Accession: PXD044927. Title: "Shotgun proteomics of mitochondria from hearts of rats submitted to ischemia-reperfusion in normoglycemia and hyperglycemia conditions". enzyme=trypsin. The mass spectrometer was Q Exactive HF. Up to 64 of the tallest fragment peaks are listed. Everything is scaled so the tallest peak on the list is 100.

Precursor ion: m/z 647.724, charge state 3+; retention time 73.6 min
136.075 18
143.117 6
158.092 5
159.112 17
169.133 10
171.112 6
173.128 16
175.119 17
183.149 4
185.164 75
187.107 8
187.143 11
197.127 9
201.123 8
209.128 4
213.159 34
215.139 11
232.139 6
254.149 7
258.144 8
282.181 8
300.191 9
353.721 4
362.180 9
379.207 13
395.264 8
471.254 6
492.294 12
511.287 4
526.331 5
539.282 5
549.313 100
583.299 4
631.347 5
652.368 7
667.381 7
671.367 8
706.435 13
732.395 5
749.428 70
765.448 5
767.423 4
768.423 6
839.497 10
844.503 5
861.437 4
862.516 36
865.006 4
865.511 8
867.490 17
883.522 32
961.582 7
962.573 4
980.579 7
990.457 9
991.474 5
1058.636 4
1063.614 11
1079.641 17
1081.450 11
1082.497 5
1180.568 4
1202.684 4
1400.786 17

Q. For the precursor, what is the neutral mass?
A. The expression (m/z − 1.00728) × 3 evaluates to 1940.150 Da.

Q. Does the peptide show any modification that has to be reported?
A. Modifications to report: none.

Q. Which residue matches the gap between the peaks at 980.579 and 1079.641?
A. The gap amounts to 99.062; the matching residue is valine (V) at residue mass 99.068.

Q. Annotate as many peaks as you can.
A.
- 175.119: y1
- 232.139: y2
- 379.207: y3
- 492.294: y4
- 549.313: y5
- 749.428: y7
- 862.516: y8
- 961.582: y9
- 1058.636: y10
- 1202.684: y12
- 652.368: y13²⁺
- 1400.786: y14
- 865.006: y17²⁺
- 213.159: b2
- 300.191: b3
- 883.522: b9
- 980.579: b10
- 1079.641: b11
- 158.092: y1-NH3
- 362.180: y3-NH3
- 631.347: y6-NH3
- 732.395: y7-NH3
- 844.503: y8-H2O
- 282.181: b3-H2O
- 395.264: b4-H2O
- 865.511: b9-H2O
- 962.573: b10-H2O
- 185.164: a2
- 143.117: internal GL-CO
- 159.112: internal VS-CO
- 169.133: internal PV-CO
- 171.112: internal GL
- 173.128: internal SL-CO
- 187.107: internal VS
- 187.143: internal LT-CO
- 197.127: internal PV
- 201.123: internal SL
- 215.139: internal LT
- 254.149: internal GPV
- 258.144: internal TVG
- 539.282: internal PTSGPV

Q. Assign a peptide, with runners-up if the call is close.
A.
- LVSLKPTSGPVLTVGLFGR	very strong

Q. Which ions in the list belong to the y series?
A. y1, y2, y3, y4, y5, y7, y8, y9, y10, y12, y13, y14 and y17.

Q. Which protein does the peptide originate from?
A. Pantetheinase (Vnn1, F7FPD6), residues 461 to 479.

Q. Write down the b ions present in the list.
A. b2, b3, b9, b10 and b11.